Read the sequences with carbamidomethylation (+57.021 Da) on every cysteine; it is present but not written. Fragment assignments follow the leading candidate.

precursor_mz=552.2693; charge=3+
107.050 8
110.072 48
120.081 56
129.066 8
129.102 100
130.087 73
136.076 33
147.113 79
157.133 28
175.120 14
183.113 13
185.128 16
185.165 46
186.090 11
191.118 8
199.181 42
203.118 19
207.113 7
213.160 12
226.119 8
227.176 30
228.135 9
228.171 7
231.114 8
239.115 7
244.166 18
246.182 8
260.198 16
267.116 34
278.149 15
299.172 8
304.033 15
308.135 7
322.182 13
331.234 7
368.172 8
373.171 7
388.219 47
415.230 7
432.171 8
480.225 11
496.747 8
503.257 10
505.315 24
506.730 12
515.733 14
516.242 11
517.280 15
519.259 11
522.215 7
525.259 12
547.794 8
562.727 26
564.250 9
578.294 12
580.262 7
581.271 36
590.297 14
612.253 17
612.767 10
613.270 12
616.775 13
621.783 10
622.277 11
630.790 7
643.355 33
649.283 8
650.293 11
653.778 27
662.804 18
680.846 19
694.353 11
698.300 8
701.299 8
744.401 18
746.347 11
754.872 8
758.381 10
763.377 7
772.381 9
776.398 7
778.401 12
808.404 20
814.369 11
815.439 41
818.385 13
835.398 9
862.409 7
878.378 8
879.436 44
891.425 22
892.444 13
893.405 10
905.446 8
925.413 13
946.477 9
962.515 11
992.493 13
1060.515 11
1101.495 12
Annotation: y1 +K at 147.113 | y2 +L at 260.198 | y3 +A at 331.234 | y7(2+) at 388.219 | y9(2+) +YR at 547.794 | y11(2+) +HE at 680.846 | y12(3+) +F at 503.257 | b3 +M[+15.9949]FH at 432.171 | b8(2+) at 562.727 | b9(2+) +V at 612.253 | b11(2+) +TA at 698.300 | y1-H2O at 129.102 | y1-NH3 at 130.087 | y6-NH3 at 643.355 | y6-NH3(2+) at 322.182 | y7-NH3 at 758.381 | b2-CH4SO at 231.114 | b3-CH4SO at 368.172 | b10-H2O(2+) at 653.778 | a2 at 267.116 | imm H at 110.072 | imm F at 120.081 | imm Y at 136.076
Proposed peptide: M[+15.9949]FHEYRDEVTALK 99%
Mods: oxidation on M1
Molecular formula: C73H111N19O23S
Error: +2.4 ppm
Explained intensity: 40%

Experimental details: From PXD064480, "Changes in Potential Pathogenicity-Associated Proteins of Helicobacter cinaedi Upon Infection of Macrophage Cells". Organism of origin: Helicobacter cinaedi CCUG 18818 = ATCC BAA-847. Recorded for this sample: strain: ATCC BAA-847. Proteins were proteolysed with trypsin. Recorded on Q Exactive HF.